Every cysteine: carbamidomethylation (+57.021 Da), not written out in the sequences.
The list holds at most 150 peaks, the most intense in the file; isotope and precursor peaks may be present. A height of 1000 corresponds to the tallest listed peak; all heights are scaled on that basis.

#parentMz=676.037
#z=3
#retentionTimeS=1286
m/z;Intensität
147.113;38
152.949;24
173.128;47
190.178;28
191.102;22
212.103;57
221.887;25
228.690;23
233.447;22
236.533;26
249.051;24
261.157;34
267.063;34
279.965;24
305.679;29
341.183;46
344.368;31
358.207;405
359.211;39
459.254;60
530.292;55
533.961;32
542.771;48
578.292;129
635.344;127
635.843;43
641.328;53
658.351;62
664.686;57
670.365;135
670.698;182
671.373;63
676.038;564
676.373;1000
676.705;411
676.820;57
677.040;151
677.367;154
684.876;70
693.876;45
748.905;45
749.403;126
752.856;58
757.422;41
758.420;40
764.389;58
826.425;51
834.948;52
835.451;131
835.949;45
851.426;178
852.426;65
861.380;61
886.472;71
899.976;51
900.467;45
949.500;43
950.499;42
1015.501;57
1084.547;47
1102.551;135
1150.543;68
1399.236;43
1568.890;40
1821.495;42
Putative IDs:
  KVERKPSVSEEVQATPNK (confidence 0.99)
Mods: none
Calculated monoisotopic mass: 2025.0855 Da
Protein: G patch domain-containing protein 8 (GPATCH8, Q9UKJ3)
Species: Homo sapiens
Observed mass: 2025.089 Da
Residues the ladder does not order: R4-V8
Peak assignments:
676.373  precursor+++ iso1
676.038  precursor+++
676.705  precursor+++ iso2
358.207  y3+
670.698  precursor-NH3+++ iso1
677.040  precursor+++ iso3
670.365  precursor-NH3+++
1102.551  y10+
835.451  y15++
635.344  b11++
886.472  y8+
684.876  b12++
658.351  y6+
459.254  y4+
1015.501  y9+
212.103  int PN
530.292  y5+
641.328  y6-NH3+
834.948  b15++
899.976  y16++
826.425  b15-NH3++
542.771  y10-H2O++
341.183  y3-NH3+
835.949  y15++ iso1
748.905  b13++
949.500  y17++
635.843  b11++ iso1
757.422  y7+
758.420  y7+ iso1
359.211  y3+ iso1
147.113  y1+
261.157  y2+
Probably mixed in: SINNASSVSTSQR/2 at m/z 675.83, with y5+ 578.292, y7+ 764.389, y8+ 851.426, y11+ 1150.543

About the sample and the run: Sample origin: Homo sapiens. Cleaved with trypsin. The spectra were recorded with HCD fragmentation.